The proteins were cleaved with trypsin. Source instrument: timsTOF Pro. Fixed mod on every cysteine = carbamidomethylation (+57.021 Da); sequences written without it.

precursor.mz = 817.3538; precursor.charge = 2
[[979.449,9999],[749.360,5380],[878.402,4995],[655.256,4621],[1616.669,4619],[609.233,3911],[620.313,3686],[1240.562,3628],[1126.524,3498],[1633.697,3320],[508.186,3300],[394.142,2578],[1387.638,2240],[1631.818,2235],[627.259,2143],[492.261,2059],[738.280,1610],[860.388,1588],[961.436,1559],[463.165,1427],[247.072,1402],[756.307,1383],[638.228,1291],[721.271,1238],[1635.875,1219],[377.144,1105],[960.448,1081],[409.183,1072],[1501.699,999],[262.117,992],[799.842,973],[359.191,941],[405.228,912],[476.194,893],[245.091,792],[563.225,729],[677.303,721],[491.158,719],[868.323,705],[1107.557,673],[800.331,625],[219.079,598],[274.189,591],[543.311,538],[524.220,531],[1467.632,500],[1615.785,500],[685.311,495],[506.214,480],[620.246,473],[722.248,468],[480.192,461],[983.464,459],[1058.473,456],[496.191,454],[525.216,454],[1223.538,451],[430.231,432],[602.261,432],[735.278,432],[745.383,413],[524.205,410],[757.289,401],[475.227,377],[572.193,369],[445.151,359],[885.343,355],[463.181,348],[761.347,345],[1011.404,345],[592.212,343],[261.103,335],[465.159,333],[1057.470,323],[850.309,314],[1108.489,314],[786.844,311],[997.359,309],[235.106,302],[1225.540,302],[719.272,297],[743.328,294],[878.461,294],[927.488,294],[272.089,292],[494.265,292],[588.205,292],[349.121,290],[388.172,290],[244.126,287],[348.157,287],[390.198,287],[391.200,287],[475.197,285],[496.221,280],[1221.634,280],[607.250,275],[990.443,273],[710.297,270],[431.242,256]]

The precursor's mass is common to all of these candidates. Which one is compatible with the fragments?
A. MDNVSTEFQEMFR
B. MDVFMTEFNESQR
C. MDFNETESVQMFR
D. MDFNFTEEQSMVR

MDFNFTEEQSMVR, candidate D.

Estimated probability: 99%
What each peak is: y2 (274.189) | y3 (405.228) | y4 (492.261) | y5 (620.313) | y6 (749.360) | y7 (878.402) | y8 (979.449) | y9 (1126.524) | y10 (1240.562) | y11 (1387.638) | b2 (247.072) | b3 (394.142) | b4 (508.186) | b5 (655.256) | b6 (756.307) | b7 (885.343) | y4-NH3 (475.227) | y7-H2O (860.388) | y8-H2O (961.436) | y10-NH3 (1223.538) | y11-H2O++ (685.311) | y12-NH3++ (743.328) | b4-NH3 (491.158) | b5-NH3 (638.228) | b7-NH3 (868.323) | b8-NH3 (997.359) | a2 (219.079) | a4 (480.192) | a5 (627.259) | prec (1633.697) | internal FN (262.117) | internal DFN (377.144)
Probable second peptide in the scan: GQATGLFSQAMIAPDK, 2+, precursor 817.91. Ions: y3 (359.191) | y4 (430.231) | y5 (543.311) | y10 (1107.557)